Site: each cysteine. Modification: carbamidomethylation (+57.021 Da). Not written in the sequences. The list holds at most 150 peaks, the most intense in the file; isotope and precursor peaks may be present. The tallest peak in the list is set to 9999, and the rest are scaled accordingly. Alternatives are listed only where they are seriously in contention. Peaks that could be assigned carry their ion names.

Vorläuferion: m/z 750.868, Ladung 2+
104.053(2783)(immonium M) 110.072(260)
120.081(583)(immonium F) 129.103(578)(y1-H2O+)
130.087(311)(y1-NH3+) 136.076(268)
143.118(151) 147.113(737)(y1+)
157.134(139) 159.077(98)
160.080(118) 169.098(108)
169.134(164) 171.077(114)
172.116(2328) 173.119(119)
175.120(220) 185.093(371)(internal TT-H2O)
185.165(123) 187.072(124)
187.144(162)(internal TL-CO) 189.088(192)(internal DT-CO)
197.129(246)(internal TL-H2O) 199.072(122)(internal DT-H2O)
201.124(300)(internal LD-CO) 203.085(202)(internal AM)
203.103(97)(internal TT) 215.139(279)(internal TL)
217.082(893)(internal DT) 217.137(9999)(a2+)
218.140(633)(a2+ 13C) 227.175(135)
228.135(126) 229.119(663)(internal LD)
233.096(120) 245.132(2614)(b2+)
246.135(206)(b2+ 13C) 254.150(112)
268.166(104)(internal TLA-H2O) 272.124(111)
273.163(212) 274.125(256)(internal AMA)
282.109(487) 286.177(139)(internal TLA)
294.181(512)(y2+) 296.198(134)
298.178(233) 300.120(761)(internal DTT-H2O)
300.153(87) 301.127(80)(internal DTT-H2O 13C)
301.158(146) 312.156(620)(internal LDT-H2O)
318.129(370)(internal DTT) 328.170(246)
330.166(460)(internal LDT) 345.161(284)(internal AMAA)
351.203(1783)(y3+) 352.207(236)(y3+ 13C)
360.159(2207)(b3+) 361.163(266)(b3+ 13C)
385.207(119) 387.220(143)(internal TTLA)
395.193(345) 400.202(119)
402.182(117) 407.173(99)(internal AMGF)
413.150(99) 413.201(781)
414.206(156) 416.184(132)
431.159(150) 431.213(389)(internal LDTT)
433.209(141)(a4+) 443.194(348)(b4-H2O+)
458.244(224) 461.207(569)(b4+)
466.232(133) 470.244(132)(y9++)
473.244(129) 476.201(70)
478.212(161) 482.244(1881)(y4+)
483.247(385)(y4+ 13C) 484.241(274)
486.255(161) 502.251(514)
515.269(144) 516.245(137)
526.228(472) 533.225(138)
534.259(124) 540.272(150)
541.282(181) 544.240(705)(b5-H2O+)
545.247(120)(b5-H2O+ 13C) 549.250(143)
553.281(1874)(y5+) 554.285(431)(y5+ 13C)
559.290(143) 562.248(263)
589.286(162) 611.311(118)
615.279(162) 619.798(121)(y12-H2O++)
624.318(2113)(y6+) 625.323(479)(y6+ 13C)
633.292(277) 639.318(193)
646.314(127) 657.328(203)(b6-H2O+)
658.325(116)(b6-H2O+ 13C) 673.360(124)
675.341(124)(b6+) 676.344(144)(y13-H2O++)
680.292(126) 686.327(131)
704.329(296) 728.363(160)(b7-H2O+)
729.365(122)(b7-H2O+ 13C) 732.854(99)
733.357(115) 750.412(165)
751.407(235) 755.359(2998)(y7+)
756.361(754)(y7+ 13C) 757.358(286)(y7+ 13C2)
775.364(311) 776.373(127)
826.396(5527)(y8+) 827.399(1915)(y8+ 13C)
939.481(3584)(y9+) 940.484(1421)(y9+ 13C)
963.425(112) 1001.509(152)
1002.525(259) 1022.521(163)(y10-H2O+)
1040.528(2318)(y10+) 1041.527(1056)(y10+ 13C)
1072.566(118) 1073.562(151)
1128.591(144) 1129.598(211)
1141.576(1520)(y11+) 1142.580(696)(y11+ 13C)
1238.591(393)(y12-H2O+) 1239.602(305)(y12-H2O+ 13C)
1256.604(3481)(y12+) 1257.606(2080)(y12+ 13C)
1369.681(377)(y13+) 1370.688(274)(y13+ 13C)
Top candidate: MLDTTLAMAAMGFK
Confidence in the match: 0.99
Could also be: none
Elemental formula: C65H109N15O19S3; Calculated mass: 1499.7186 Da; Matched intensity: 81%; Backbone bonds with an ion: 13 of 13; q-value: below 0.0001; Species: Photorhabdus laumondii

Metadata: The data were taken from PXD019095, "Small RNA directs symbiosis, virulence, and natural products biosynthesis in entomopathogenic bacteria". This one is from Photorhabdus laumondii. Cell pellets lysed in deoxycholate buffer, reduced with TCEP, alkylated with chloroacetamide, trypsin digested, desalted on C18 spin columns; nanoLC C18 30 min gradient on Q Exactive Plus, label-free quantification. The enzyme used for digestion was trypsin.